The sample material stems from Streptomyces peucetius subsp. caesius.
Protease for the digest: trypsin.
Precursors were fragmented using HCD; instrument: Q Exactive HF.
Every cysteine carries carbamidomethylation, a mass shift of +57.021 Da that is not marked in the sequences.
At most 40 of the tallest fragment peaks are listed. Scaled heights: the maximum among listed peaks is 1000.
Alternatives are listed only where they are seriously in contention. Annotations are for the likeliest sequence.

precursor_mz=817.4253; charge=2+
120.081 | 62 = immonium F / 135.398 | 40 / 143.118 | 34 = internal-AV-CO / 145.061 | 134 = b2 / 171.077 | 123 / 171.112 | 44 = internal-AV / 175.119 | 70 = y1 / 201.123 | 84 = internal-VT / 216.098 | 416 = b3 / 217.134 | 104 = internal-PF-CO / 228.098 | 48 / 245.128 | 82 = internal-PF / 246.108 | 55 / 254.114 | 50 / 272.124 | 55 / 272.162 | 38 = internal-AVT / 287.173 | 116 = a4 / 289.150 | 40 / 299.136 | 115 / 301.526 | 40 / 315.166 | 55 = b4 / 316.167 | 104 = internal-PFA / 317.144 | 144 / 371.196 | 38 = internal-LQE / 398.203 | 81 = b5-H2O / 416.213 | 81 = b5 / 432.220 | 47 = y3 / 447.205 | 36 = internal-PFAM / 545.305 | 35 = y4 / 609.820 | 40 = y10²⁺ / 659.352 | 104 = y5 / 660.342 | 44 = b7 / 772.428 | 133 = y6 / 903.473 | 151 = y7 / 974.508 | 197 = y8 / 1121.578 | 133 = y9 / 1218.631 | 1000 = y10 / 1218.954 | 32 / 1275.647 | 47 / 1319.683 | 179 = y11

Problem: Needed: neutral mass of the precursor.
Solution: The expression (m/z − 1.00728) × 2 evaluates to 1632.836 Da.

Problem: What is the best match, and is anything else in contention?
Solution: SGAVTPFAMINLQER
Reliability: near certain, 99%

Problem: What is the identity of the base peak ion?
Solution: The peak at m/z 1218.631 is assigned to y10, which represents the last 10 residues (PFAMINLQER), charge 1+.

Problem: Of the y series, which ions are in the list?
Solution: y1, y3, y4, y5, y6, y7, y8, y9, y10 and y11.

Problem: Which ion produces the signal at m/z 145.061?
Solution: m/z 145.061 corresponds to b2, i.e. the first 2 residues (SG), charge 1+.

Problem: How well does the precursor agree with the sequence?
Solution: Expected m/z 817.4220; deviation +4.1 ppm.